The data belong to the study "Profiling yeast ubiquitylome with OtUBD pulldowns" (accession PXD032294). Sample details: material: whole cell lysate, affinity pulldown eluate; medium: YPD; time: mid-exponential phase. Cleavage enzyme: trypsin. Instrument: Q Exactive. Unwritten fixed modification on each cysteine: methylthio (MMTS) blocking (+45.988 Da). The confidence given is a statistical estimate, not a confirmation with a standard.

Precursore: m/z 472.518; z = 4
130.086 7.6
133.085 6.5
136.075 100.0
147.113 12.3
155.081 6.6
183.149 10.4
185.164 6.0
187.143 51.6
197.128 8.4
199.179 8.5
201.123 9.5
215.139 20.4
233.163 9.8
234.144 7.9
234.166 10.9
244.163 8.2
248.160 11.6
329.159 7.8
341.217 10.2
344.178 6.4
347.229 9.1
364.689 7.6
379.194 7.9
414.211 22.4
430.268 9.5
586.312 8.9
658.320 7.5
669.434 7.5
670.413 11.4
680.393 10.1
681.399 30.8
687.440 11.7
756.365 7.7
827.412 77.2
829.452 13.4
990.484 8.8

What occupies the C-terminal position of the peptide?
Lysine, i.e. K.

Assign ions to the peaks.
| m/z | ion |
|---|---|
| 147.113 | y1 +K |
| 248.160 | y2 +T |
| 347.229 | y3 +V |
| 687.440 | y6 +QLV |
| 329.159 | b5++ |
| 827.412 | b7 +VA |
| 414.211 | b7++ |
| 990.484 | b8 +Y |
| 130.086 | y1-NH3 |
| 215.139 | y4-NH3++ |
| 669.434 | y6-H2O |
| 670.413 | y6-NH3 |
| 201.123 | VT internal |
| 341.217 | QLV internal |
| 136.075 | imm(Y) |

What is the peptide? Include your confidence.
RHSEFVAYPIQLVVTK - very high